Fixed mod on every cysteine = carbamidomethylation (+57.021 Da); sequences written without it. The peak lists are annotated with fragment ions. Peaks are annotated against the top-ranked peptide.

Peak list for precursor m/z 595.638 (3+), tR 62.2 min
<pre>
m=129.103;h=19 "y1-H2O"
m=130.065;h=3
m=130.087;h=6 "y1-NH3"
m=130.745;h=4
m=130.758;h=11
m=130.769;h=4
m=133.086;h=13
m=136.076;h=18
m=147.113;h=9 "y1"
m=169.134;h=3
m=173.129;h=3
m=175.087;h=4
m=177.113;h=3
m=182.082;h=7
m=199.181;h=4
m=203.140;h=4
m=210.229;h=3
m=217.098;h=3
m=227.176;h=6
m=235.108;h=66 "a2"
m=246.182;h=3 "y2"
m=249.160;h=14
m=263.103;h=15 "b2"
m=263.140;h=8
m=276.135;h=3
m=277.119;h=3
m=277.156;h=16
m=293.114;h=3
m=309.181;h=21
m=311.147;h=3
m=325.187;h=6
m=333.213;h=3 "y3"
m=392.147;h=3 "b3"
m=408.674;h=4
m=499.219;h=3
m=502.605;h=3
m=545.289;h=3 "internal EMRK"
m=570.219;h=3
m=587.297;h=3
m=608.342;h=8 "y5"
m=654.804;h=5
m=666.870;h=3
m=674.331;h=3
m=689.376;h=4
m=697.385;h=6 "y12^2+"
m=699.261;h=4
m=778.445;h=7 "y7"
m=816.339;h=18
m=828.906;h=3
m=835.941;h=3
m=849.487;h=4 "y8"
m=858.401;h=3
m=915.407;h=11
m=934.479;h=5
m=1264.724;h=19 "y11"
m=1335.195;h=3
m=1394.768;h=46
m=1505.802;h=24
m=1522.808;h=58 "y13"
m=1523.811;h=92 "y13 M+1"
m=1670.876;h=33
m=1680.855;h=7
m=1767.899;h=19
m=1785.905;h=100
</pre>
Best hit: DFEEMRKAGIFQSVK (99%)
Chemical formula: C79H125N21O24S; Explained intensity: 40%; Cleavages seen: 9 of 14; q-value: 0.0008; Source protein: Cytochrome c oxidase subunit 6C (COX6C, P09669); Residues: 61-75; Taxon: Homo sapiens; Order taken from the database: D1-F2, M5-K7, G9-I10, F11-Q12

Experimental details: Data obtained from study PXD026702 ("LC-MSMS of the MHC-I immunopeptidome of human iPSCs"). The material is from Homo sapiens. Take into account that no protease digestion was applied to these peptides. Instrument: Q Exactive HF.